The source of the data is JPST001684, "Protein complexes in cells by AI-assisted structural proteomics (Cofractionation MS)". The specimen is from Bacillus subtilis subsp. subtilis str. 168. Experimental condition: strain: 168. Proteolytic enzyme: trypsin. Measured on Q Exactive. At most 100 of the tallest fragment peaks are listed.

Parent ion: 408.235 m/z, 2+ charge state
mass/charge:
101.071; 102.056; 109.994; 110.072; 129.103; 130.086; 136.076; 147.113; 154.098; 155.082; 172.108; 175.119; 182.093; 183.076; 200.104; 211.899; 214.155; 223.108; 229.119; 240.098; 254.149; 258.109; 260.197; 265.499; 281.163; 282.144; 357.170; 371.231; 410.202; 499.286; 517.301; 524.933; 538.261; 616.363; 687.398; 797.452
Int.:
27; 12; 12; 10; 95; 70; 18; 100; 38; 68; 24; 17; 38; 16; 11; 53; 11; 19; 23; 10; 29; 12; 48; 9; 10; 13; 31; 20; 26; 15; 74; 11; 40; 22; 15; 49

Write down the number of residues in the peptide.
7 residues in total.

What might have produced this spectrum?
QAVEQLK [almost certain]

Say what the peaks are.
101.071: a1, 102.056: imm. E, 129.103: y1-H2O, 130.086: y1-NH3, 147.113: y1, 172.108: a2, 182.093: b2-H2O, 183.076: b2-NH3, 200.104: b2, 229.119: int(VE), 240.098: int(EQ-H2O), 258.109: int(EQ), 260.197: y2, 281.163: b3-H2O, 282.144: b3-NH3, 371.231: y3-NH3, 410.202: b4-H2O, 499.286: y4-H2O, 517.301: y4, 538.261: b5-H2O, 616.363: y5, 687.398: y6

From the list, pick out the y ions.
y1, y2, y4, y5 and y6.

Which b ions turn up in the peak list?
b2.